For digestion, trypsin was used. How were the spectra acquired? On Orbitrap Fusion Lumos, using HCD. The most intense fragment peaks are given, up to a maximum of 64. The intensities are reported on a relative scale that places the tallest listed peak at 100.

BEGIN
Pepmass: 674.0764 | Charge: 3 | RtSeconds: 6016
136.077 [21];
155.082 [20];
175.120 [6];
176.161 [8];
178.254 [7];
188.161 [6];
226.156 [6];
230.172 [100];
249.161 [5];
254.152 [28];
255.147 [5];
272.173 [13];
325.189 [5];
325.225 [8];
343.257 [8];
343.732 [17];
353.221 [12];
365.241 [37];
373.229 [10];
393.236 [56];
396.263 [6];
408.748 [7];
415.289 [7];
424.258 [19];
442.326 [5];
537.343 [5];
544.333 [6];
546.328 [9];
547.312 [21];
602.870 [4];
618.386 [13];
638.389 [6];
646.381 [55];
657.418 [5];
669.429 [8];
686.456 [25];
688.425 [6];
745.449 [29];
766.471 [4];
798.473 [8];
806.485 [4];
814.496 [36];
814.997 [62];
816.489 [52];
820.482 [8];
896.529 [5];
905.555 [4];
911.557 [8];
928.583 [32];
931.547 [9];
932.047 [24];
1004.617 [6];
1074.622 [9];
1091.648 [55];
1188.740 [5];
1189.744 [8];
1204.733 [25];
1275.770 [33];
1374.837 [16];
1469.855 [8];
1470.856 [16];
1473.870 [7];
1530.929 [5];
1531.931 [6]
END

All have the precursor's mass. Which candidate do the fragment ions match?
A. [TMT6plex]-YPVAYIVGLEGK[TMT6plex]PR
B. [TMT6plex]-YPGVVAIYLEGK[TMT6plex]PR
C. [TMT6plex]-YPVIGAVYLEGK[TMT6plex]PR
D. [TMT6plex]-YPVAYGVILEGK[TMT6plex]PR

B ([TMT6plex]-YPGVVAIYLEGK[TMT6plex]PR). How many b and y ions match? 8 for A, 19 for B, 10 for C and 8 for D.

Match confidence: 99%
Interpreted peaks: 136.077 = Imm-Y, 155.082 = internal PG, 175.120 = y1, 230.172 = whole tag, 254.152 = internal PGV, 255.147 = y2-NH3, 272.173 = y2, 343.732 = y4²⁺, 353.221 = internal PGVV, 365.241 = a1, 393.236 = b1, 415.289 = internal GK[TMT6plex], 424.258 = internal PGVVA, 537.343 = internal PGVVAI, 544.333 = internal EGK[TMT6plex], 546.328 = y7²⁺, 547.312 = b3, 602.870 = y8²⁺, 618.386 = a4, 638.389 = y9²⁺, 646.381 = b4, 657.418 = internal LEGK[TMT6plex], 669.429 = y4-NH3, 686.456 = y4, 745.449 = b5, 798.473 = b6-H2O, 814.496 = y13²⁺, 814.997 = y13²⁺ M+1, 816.489 = b6, 911.557 = b7-H2O, 928.583 = y6, 1074.622 = b8-H2O, 1091.648 = y7, 1204.733 = y8, 1275.770 = y9, 1374.837 = y10, 1530.929 = y12, 1531.931 = y12 M+1